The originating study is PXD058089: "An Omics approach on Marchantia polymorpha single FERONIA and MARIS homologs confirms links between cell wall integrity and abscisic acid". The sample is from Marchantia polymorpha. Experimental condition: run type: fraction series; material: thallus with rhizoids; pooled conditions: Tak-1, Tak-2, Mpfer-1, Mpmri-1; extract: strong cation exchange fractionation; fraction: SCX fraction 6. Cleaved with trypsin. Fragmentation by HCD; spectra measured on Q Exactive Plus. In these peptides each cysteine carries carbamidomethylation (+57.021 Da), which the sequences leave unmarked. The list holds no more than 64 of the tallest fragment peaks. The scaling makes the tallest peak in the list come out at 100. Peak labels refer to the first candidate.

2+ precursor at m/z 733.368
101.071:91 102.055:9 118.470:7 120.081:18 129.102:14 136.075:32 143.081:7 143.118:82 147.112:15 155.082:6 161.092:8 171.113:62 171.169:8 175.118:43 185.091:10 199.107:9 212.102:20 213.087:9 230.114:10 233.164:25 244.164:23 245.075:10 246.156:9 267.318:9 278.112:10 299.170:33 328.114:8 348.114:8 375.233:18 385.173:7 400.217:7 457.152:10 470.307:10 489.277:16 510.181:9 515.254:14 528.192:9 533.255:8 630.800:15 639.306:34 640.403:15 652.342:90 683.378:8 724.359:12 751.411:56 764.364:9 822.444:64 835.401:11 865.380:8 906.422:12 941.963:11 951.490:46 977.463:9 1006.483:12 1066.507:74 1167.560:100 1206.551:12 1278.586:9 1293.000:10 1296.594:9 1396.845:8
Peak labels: 101.071 [immonium Q], 102.055 [immonium E], 136.075 [immonium Y], 143.118 [a2+], 171.113 [b2+], 175.118 [y1+], 212.102 [internal QT-H2O], 230.114 [internal QT], 245.075 [internal DE], 278.112 [internal YN], 299.170 [b3+], 375.233 [y3+], 400.217 [b4+], 489.277 [y4+], 639.306 [y11-H2O++], 652.342 [y5+], 724.359 [precursor-H2O++], 751.411 [y6+], 822.444 [y7+], 951.490 [y8+], 977.463 [b9+], 1066.507 [y9+], 1167.560 [y10+], 1278.586 [y11-NH3+]
Rank 1: GLQTDEAVYNTVR
Confidence: 99%
Lower-ranked matches: none in contention
Backbone bonds with an ion: 10 of 12
Order taken from the database: G1-L2, T11-V12